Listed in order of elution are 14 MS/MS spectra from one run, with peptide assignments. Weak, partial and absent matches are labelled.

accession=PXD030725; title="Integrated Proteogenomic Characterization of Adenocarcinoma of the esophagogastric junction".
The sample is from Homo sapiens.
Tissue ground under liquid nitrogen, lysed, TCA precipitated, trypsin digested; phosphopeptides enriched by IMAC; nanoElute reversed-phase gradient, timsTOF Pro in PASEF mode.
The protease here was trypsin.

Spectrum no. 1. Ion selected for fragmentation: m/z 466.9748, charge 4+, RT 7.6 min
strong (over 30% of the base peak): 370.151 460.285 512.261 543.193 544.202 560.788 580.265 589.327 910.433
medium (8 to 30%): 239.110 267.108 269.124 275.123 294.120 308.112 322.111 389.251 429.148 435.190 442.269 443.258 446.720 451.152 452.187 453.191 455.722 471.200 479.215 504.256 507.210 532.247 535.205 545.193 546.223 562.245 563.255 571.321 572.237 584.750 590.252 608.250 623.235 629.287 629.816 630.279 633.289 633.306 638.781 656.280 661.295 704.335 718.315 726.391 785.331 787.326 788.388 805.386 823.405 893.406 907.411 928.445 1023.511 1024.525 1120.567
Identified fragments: {"y3+ +TLR": 389.25, "y4+ +A": 460.29, "y5+ +E": 589.33, "y6+ +H": 726.39, "y7+ +D[-18.0106]": 823.41, "y8+ +S": 910.43, "y8++": 455.72, "y9+ +I": 1023.51, "y9++": 512.26, "y10+ +P": 1120.57, "y10++": 560.79, "b2+ +TH": 239.11, "b3+ +M": 370.15, "b4+ +T": 471.20, "b5+ +H": 608.25, "b11++": 638.78, "y4-H2O+": 442.27, "y4-NH3+": 443.26, "y5-H2O+": 571.32, "y7-H2O+": 805.39, "y8-NH3+": 893.41, "y8-H2O++": 446.72, "b4-H2O+": 453.19, "b5-H2O+": 590.25, "a5+": 580.27, "HE internal": 267.11, "HH internal": 275.12, "SD[-18.0106]H internal": 322.11, "SD[-18.0106]HE internal": 451.15, "HMTH internal": 507.21, "PISD[-18.0106]H internal": 532.25, "PISD[-18.0106]HE internal": 661.30}
Hits:
* THMTHHPISD[-18.0106]HEATLR [likely, 80%]
* THMTHHPIS[-18.0106]DHEATLR [unlikely, 5%]

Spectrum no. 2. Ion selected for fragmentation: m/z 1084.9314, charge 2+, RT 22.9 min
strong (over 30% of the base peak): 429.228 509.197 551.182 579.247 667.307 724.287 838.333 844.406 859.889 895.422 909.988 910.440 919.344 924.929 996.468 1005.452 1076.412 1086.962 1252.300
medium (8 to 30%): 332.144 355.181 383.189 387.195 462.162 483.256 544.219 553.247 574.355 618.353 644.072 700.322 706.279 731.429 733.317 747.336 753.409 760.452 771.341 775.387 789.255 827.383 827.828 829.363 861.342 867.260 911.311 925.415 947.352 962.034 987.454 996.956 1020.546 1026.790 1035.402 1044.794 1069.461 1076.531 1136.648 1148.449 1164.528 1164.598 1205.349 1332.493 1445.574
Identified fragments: none made
Hits: no peptide assigned

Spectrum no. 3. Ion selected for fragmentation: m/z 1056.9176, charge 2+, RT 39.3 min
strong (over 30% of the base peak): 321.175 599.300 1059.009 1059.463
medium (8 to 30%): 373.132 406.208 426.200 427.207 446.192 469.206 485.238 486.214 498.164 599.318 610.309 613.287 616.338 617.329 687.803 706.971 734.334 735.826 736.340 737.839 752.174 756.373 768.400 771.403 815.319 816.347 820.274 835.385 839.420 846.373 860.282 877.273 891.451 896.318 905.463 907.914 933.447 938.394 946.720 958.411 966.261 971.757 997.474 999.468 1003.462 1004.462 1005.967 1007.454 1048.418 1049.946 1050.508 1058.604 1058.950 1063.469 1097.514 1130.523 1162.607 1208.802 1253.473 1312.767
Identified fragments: none made
Hits: not identified

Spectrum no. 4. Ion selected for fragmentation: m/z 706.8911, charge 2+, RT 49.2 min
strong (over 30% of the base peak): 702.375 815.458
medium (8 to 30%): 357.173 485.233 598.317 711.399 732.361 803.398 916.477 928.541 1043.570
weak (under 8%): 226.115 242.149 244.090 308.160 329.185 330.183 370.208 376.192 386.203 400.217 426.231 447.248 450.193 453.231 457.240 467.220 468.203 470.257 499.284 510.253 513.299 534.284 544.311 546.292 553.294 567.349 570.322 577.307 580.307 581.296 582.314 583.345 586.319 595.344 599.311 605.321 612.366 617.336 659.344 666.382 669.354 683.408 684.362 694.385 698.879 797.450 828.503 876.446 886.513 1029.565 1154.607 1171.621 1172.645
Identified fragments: {"y5+": 447.25, "y6+ +S": 534.28, "y7+ +A": 605.32, "y8+ +P": 702.38, "y9+ +I": 815.46, "y10+ +I": 928.54, "y11+ +N[+0.9840]": 1043.57, "y12+ +Q": 1171.62, "y12++": 586.32, "b3+ +GAL": 242.15, "b4+ +Q": 370.21, "b5+ +N[+0.9840]": 485.23, "b6+ +I": 598.32, "b7+ +I": 711.40, "y4-NH3+": 329.19, "y8-H2O+": 684.36, "y9-H2O+": 797.45, "y12-NH3+": 1154.61, "y12-H2O++": 577.31, "b5-H2O+": 467.22, "b5-NH3+": 468.20, "b6-H2O+": 580.31, "b6-NH3+": 581.30, "a5+": 457.24, "a6+": 570.32, "a7+": 683.41, "QN[+0.9840] internal": 244.09, "LQN[+0.9840] internal": 357.17, "LQN[+0.9840]I internal": 470.26}
Hits:
* GALQN[+0.9840]IIPASTGAAK [confident, 99%]

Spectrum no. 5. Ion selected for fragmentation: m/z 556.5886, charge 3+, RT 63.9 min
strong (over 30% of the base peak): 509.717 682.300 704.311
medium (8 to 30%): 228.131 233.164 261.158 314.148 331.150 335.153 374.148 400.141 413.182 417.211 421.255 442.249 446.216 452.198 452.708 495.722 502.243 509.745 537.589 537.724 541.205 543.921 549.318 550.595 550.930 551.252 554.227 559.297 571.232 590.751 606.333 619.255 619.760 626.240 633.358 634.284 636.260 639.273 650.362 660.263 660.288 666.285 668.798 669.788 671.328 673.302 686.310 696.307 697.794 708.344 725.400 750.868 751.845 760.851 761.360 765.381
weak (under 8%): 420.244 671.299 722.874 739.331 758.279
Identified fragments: {"y3+ +FVR": 421.26, "y4+ +Q": 549.32, "y5+ +T": 650.36, "y6+ +D": 765.38, "y9++ +YVD[+37.9469]": 590.75, "y10++ +G": 619.26, "y11++ +V": 668.80, "y12++ +A": 704.31, "y13++ +I": 760.85, "b2+ +FI": 261.16, "y11-NH3++": 660.29, "y13-H2O++": 751.85, "a2+": 233.16, "prec-H2O+++": 550.60, "prec-NH3+++": 550.93, "y10++ M+1": 619.76}
Hits:
* FIAVGYVDDTQFVR with a calcium ion in place of two protons (+37.947 Da) (unlocalised) [probable, 90%]

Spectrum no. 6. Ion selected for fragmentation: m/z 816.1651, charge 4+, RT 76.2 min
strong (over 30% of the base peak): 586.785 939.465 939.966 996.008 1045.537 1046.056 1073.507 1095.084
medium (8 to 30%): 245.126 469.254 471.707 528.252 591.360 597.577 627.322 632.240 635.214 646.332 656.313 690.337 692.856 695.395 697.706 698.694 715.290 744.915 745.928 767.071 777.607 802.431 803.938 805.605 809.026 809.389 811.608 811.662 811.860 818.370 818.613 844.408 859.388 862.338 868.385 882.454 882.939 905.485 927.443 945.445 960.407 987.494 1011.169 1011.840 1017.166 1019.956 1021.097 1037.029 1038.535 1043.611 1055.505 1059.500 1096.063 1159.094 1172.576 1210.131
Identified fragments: {"y12++": 695.40, "y13++ +V": 744.92, "y14++ +D": 802.43, "y15++ +C[+57.0215]": 882.45, "y16++ +N": 939.47, "y17++ +L": 996.01, "y18++ +V": 1045.54, "y19++ +V": 1095.08, "y20++ +Q": 1159.09, "y27+++": 1017.17, "b8+": 844.41, "b9+ +T": 945.45, "b10+ +Q": 1073.51, "b11+ +V": 1172.58, "y17-NH3++": 987.49, "y18-NH3++": 1037.03, "b9-H2O+": 927.44, "b10-H2O+": 1055.51, "prec-H2O++++": 811.66, "y16++ M+1": 939.97}
Hits:
* IVTGTDEQTQVVLNC[+57.0215]DVLSHFPNLLSHPK [probable, 90%]

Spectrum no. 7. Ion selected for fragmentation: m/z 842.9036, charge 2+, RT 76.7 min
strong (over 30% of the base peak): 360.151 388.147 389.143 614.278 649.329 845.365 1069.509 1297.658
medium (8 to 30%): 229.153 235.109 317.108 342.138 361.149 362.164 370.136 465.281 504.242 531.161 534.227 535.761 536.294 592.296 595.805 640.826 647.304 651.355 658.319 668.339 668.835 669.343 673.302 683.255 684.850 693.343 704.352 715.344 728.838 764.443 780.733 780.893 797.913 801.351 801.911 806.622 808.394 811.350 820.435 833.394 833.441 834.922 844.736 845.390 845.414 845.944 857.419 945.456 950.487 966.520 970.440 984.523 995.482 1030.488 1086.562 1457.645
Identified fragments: {"y2+ +PL": 229.15, "y4+ +HV": 465.28, "y5+ +W": 651.36, "y6+ +L": 764.44, "y8+ +GY": 984.52, "y11+ +PDT": 1297.66, "y11++": 649.33, "y12++ +A": 684.85, "b4+": 317.11, "b5+ +A": 388.15, "b14++": 728.84, "y13-H2O++": 704.35, "b5-H2O+": 370.14, "b8-H2O+": 683.26, "a5+": 360.15, "LWHV internal": 536.29, "PDTGYL internal": 647.30}
Hits:
* GSDGAPDTGYLWHVPL [probable, 90%]

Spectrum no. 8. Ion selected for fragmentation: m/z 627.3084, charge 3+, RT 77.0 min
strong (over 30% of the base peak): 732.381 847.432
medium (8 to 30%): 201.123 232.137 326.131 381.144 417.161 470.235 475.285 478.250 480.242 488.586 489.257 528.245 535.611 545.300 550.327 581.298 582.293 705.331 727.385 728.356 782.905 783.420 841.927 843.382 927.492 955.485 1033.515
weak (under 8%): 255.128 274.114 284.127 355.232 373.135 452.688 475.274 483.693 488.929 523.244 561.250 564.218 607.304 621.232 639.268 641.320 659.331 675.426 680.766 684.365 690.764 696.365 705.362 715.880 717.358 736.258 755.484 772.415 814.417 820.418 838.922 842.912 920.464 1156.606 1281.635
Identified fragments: none made
Hits: unidentified

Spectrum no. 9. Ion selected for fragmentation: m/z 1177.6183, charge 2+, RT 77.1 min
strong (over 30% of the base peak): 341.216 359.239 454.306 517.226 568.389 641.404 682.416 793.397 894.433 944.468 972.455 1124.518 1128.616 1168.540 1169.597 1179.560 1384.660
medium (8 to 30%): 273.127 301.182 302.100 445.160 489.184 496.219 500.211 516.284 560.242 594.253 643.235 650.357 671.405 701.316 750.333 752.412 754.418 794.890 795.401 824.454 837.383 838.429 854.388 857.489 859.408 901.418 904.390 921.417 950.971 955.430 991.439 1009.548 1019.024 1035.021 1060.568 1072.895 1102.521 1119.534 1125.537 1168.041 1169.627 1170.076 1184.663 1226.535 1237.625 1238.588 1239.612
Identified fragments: {"y3+ +ALR": 359.24, "y15++": 793.40, "y17++ +DS": 894.43, "y18++ +I": 950.97, "b3+ +LIN": 341.22, "b4+ +L": 454.31, "b6+ +ID": 682.42, "b10+": 1060.57, "b7-NH3+": 752.41}
Hits:
* LINLIDSPGHVDFSSEVTAALR [possible, 45%]

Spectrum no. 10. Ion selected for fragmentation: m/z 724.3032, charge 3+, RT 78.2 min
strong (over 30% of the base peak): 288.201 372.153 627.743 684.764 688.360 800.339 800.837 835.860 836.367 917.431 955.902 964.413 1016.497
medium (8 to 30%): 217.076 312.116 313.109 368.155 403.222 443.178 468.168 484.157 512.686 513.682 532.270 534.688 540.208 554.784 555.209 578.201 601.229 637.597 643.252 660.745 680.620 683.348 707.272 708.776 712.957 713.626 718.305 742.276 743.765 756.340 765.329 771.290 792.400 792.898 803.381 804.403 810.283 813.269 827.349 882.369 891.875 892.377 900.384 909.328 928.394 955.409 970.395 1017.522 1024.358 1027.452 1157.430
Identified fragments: {"y2+ +LR": 288.20, "y3+ +D": 403.22, "y4+ +E": 532.27, "y6+ +GV": 688.36, "y7+ +D": 803.38, "y8+ +N": 917.43, "y9+ +V": 1016.50, "y14++": 800.34, "y15++ +A": 835.86, "y16++ +E": 900.38, "y17++ +Q": 964.41, "b3+ +DQQ": 372.15, "b6+ +EAA": 643.25, "b7+ +L": 756.34, "y15-NH3++": 827.35, "y16-NH3++": 891.88, "y17-H2O++": 955.41, "y17-NH3++": 955.90, "b4-NH3+": 484.16, "b5-NH3+": 555.21, "prec-H2O+++": 718.31, "y14++ M+1": 800.84, "y15++ M+1": 836.37, "y16-NH3++ M+1": 892.38}
Hits:
* DQQEAALVDM[+15.9949]VNDGVEDLR, carrying a calcium ion in place of two protons (+37.947 Da) at an undetermined site [probable, 90%]

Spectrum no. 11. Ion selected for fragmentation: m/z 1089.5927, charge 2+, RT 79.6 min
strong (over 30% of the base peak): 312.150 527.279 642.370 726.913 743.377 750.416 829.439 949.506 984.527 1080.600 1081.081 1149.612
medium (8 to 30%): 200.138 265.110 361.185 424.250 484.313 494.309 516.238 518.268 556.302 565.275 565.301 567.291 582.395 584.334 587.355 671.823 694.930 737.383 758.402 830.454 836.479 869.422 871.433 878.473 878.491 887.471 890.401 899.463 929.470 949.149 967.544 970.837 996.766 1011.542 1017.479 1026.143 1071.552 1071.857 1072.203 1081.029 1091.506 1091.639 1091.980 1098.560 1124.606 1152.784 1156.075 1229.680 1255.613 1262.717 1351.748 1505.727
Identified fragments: {"y3+ +N[+0.9840]AR": 361.19, "y5+ +LI": 587.36, "y6+ +Y": 750.42, "y7+ +Q": 878.47, "y8+ +A": 949.51, "y10+ +SL": 1149.61, "y11+ +I": 1262.72, "b8+": 758.40, "b9+ +A": 829.44, "b13+": 1229.68, "b3-NH3+": 312.15, "b4-H2O+": 424.25, "b10-NH3+": 899.46, "b11-H2O+": 1011.54, "b12-H2O+": 1098.56, "a2+": 200.14, "prec-H2O++": 1080.60, "prec-NH3++": 1081.08}
Hits:
* QVTITGSAASISLAQYLIN[+0.9840]AR [possible, 60%]

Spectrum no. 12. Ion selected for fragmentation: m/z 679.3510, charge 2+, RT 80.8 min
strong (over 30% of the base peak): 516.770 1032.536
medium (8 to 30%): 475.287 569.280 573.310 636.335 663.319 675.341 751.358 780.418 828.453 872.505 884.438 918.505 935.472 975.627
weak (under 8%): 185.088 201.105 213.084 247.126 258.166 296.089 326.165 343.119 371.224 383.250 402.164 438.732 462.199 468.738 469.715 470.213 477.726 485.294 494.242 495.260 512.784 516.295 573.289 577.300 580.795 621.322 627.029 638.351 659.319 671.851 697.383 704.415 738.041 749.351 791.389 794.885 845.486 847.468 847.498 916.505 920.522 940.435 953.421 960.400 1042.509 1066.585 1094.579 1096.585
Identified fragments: {"y5+": 636.34, "y6+ +D": 751.36, "y8+ +AL": 935.47, "y9+ +P": 1032.54, "y9++": 516.77, "y10++ +I": 573.31, "b2+ +[+26.0157]-EG": 213.08, "b3+ +I": 326.17, "b10+": 1096.59, "a2+": 185.09}
Hits:
* [+26.0157]-EGIPALDNFLDK [probable, 85%]

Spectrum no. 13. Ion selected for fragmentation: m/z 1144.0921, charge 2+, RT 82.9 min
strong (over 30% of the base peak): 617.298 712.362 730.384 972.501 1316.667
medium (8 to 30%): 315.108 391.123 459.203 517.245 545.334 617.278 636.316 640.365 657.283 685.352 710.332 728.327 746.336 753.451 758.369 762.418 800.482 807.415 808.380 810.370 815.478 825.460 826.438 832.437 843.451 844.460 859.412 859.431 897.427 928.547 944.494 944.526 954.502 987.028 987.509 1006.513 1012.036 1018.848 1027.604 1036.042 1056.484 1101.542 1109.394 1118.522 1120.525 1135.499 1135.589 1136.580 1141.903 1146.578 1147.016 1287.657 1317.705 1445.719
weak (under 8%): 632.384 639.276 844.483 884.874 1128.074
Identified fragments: {"y5+": 545.33, "y8+ +AAI": 800.48, "y9+ +Q": 928.55, "y10+ +V": 1027.60, "b6+": 657.28, "b7+ +A": 728.33, "b11+": 1118.52, "b6-H2O+": 639.28, "b8-NH3+": 810.37, "prec-NH3++": 1135.59}
Hits:
* SIN[+0.9840]PDEAVAYGAAVQAAILIGDK [possible, 45%]

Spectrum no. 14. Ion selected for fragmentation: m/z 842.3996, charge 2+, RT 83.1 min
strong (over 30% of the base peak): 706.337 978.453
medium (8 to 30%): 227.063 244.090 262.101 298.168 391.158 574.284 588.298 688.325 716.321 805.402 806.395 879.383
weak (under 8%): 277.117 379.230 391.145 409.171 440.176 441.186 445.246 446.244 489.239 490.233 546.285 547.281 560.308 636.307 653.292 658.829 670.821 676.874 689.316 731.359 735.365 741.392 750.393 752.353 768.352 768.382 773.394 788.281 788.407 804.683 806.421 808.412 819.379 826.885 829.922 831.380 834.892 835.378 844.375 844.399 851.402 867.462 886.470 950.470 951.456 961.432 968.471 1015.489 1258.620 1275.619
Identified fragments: {"y2+ +EN": 262.10, "y3+ +F": 409.17, "y6+ +PTV": 706.34, "y7+ +V": 805.40, "y8+ +Y": 968.47, "b2+ +DQ": 244.09, "b3+ +F": 391.16, "b6+ +PEV": 716.32, "b7+ +Y": 879.38, "b8+ +V": 978.45, "b11+ +PTV": 1275.62, "y4-H2O+": 490.23, "y6-H2O+": 688.33, "y6-NH3+": 689.32, "y8-H2O+": 950.47, "b2-NH3+": 227.06, "b8-NH3+": 961.43, "FE internal": 277.12, "PTVFE internal": 574.28, "PEVYV internal": 588.30}
Hits:
* DQFPEVYVPTVFEN [confident, 99%]